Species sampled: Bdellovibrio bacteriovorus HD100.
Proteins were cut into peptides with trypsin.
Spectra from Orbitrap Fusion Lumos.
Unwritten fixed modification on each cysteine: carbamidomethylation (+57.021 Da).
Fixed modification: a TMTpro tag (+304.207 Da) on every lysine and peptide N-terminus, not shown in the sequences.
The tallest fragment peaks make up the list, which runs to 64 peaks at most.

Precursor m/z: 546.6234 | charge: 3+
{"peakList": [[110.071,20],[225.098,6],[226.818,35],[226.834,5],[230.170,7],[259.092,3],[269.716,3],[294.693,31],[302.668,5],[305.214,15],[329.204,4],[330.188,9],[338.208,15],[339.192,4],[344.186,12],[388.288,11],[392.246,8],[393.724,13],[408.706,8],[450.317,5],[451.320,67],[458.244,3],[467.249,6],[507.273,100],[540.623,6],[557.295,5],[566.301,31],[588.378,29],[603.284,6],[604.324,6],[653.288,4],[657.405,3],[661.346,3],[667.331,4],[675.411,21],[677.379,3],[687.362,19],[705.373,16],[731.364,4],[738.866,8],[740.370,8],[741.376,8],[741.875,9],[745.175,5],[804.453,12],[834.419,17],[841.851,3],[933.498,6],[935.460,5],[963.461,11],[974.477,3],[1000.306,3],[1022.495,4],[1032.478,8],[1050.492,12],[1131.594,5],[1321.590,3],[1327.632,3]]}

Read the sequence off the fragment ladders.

The neutral mass of the precursor (m/z 546.6234, 3+) is 1636.848 Da.

y-ion series, C-terminus onward, starting at 19.018 (water plus a proton):
y1 451.320: +432.302 = K(+304.21)
y2 588.378: +137.058 = H
y3 675.411: +87.033 = S
y4 804.453: +129.042 = E
y5 933.498: +129.045 = E
y7 1131.594: +198.096 = a gap that may be P + T (this step gives no order)
From the final y ion to the whole peptide (MH+): 506.26 = a gap that may be D + S, after taking off the terminal +304.21 (this step gives no order)

For the b series, read from the N-terminus and start from a proton (1.007):
b1 392.246: +391.239 = S with the terminal +304.21
b2 507.273: +115.027 = D
b3 604.324: +97.051 = P
b4 705.373: +101.049 = T
b5 834.419: +129.046 = E
b6 963.461: +129.042 = E
b7 1050.492: +87.031 = S
End of the b ladder to MH+ - H2O: 569.35 = a gap that may be H + K(+304.21) (this step gives no order)

Answer: the peptide is SDPTEESHK, with calculated mass 1636.855 Da.

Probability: 99%
Fragment matches:
  110.07 imm H
  225.10 int SH
  259.09 int EE
  294.69 y2++
  305.21 tag ion
  329.20 y3-H2O++
  338.21 y3++
  392.25 b1
  393.72 y4-H2O++
  451.32 y1
  458.24 y5-H2O++
  467.25 y5++
  507.27 b2
  540.62 p-H2O+++
  557.30 y7-H2O++
  566.30 y7++
  588.38 y2
  604.32 b3
  657.41 y3-H2O
  675.41 y3
  677.38 a4
  687.36 b4-H2O
  705.37 b4
  804.45 y4
  834.42 b5
  933.50 y5
  935.46 a6
  963.46 b6
  1022.50 a7
  1032.48 b7-H2O
  1050.49 b7
  1131.59 y7